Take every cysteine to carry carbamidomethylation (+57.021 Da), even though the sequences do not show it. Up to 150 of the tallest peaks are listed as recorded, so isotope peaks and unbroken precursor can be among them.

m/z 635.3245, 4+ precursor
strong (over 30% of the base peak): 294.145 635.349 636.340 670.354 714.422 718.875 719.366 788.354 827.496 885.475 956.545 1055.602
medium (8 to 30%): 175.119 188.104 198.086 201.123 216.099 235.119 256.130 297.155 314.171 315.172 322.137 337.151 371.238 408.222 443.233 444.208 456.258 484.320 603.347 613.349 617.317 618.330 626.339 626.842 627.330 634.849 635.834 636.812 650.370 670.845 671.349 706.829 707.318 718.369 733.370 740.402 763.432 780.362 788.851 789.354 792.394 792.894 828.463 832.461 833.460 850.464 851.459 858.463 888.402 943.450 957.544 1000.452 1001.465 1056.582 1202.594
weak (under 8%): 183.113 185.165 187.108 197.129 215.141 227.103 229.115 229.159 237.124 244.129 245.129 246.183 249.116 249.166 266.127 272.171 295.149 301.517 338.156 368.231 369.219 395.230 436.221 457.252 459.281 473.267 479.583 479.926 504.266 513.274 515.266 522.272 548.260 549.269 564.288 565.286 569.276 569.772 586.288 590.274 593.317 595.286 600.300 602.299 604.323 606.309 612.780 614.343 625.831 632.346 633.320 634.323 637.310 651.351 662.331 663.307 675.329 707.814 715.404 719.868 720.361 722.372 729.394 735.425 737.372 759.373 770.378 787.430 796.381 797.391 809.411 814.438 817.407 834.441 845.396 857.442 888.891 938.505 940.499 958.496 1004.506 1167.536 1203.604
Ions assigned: y2-17 (229.159), y2 (246.183), y4 (504.266), y9^2+ (569.276), y10^2+ (612.780), b6-18 (632.346), y5 (633.320), y5 isotope (634.323), b6 (650.370), y11^2+ (663.307), y12^2+ (706.829), b7 (763.432), y13^2+ (788.354), y13^2+ isotope (788.851), y13^2+ 2nd isotope (789.354), y6 (796.381), y6 isotope (797.391), b8-18 (832.461), b8-18 isotope (833.460), b8 (850.464), y15^2+ (888.402), y7 (943.450), y8 (1000.452)
Possible identities:
1) LLHQTGLSLYSTSHGFYEEEVK: 0.99
Mods: none
Monoisotopic mass: 2537.2438 Da
Organism: Homo sapiens
Order not fixed by the main ion series: L1-G6, V21-K22
Probable co-eluting peptide: NTVEITELPVR [z=2] - y1 (175.119), b2 (216.099), y3 (371.238), b4 (444.208), y7 (827.496), y8 (956.545)

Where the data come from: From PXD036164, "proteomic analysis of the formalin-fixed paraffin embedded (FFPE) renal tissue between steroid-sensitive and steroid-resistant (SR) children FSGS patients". The sample was obtained from Homo sapiens. Experimental condition: material: kidney biopsy, formalin-fixed paraffin-embedded; clinical group: focal segmental glomerulosclerosis (children). Digested with trypsin. Fragmentation by HCD; spectra measured on Q Exactive HF.